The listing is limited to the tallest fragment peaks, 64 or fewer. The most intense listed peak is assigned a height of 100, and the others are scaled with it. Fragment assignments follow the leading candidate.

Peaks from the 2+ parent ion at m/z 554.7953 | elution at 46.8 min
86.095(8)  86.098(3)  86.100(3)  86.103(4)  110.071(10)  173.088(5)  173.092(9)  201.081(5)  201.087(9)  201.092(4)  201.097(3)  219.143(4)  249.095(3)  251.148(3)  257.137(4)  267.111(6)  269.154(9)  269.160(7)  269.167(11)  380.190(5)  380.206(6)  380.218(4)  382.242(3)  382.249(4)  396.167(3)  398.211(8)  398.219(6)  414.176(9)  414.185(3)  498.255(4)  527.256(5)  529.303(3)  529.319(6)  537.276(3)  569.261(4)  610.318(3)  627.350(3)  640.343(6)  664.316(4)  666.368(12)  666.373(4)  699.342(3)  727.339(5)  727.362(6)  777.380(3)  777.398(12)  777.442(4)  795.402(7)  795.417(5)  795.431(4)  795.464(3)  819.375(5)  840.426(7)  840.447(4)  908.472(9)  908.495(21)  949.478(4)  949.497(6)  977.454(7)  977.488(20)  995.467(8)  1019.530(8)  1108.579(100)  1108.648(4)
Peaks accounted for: y2 +HI at 269.16 | y3 +I at 382.24 | y4 +F at 529.32 | y5 +H at 666.37 | y6 +E at 795.42 | y6^2+ at 398.21 | y7 +I at 908.50 | b2 +AE at 201.09 | b6 at 727.34 | b7 +I at 840.43 | b8 +H at 977.49 | y2-H2O at 251.15 | y6-H2O at 777.40 | y8-H2O at 1019.53 | a2 at 173.09 | a6 at 699.34 | precursor at 1108.58 | internal IEH at 380.19 | internal EHF-H2O at 396.17 | internal HFI at 398.22 | internal EHF at 414.18 | immonium L/I at 86.10 | immonium H at 110.07
Likeliest peptide: AEIEHFIHI
Est. probability: 65%
Also possible: AEIEHFIHL, probability 35%
The sequence fits with Ile and with Leu.

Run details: Sampled organism(s): Homo sapiens. No protease was used to prepare these peptides. Data were collected on TripleTOF 5600.